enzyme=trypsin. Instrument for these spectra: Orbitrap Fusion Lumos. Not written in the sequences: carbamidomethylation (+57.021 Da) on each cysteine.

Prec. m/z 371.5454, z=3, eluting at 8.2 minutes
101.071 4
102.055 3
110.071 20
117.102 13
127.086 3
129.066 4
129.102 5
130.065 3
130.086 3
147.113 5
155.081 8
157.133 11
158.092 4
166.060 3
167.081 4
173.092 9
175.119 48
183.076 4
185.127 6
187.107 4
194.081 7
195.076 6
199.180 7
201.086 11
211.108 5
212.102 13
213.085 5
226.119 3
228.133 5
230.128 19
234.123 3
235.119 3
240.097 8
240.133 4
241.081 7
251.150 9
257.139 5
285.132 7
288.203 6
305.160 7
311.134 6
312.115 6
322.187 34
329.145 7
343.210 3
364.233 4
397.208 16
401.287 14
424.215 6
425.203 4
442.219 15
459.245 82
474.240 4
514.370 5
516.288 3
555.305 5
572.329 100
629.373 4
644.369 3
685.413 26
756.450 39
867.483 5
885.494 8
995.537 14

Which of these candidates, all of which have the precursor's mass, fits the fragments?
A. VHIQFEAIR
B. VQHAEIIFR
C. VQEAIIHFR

Candidate C. b and y ions matched in the spectrum: 2 for A, 4 for B and 10 for C.

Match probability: 99%
Interpreted peaks: 572.329 y_4, 459.245 y_3, 175.119 y_1, 756.450 y_6, 322.187 y_2, 685.413 y_5, 110.071 imm(H), 230.128 y_3++, 442.219 y_3-NH3, 995.537 y_8-H2O, 157.133 int. AI-CO, 201.086 int. EA, 173.092 int. EA-CO, 251.150 int. IH, 885.494 y_7, 285.132 int. HF, 329.145 int. QEA, 305.160 y_2-NH3, 311.134 int. QEA-H2O, 185.127 int. AI, 228.133 b_2, 211.108 b_2-NH3, 867.483 y_7-H2O, 555.305 y_4-NH3, 257.139 int. HF-CO, 101.071 imm(Q), 183.076 int. EA-H2O, 158.092 y_1-NH3, 364.233 int. IIH, 343.210 y_5++, 102.055 imm(E)